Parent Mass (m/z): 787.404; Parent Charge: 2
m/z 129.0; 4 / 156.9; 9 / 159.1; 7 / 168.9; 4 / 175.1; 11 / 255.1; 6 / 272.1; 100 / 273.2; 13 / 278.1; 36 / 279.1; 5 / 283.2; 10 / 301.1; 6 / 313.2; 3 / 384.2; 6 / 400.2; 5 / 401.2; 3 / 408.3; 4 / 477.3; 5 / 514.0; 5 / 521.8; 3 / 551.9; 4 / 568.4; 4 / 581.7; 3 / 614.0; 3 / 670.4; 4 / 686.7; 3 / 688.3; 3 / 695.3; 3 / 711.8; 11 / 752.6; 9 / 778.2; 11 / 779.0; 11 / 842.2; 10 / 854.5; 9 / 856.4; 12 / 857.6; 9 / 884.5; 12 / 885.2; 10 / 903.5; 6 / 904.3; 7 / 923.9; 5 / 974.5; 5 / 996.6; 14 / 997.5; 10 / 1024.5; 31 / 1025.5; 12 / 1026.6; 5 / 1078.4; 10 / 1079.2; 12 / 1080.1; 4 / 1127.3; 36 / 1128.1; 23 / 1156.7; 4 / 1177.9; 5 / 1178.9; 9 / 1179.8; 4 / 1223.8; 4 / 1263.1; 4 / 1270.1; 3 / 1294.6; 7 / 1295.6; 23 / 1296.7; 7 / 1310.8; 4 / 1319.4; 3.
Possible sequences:
* ASLDYTVIKFSACR 0.90
Modifications: none | Monoisotopic mass: 1572.7970 Da | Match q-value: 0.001 | Source protein: Isoform 2 of Protein YIPF4 (Yipf4, Q8C407-2) | Species: Mus musculus | Order not fixed by the main ion series: A1-S2, D4-Y5, T6-A12
What each peak is:
  272.1 b3
  278.1 y2
  1024.5 y9
  1025.5 y9 isotope
  778.2 p-H2O 2+
  175.1 y1
  1296.7 b12
  159.1 b2
  255.1 b3-NH3
  974.5 b9-NH3

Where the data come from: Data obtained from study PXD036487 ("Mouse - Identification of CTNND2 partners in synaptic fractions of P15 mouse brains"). The sample derives from Mus musculus. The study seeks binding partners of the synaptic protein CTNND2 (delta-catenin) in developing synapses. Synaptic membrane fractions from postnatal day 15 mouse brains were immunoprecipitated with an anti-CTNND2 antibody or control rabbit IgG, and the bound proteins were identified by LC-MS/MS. Experimental condition: strain: Swiss; material: brain synaptic membrane fraction; time: postnatal day 15. Enzymatic digestion was performed using trypsin. For these measurements the instrument was Orbitrap Fusion and fragmentation was done by HCD. Low-resolution MS/MS; allow 0.5 m/z on fragment masses.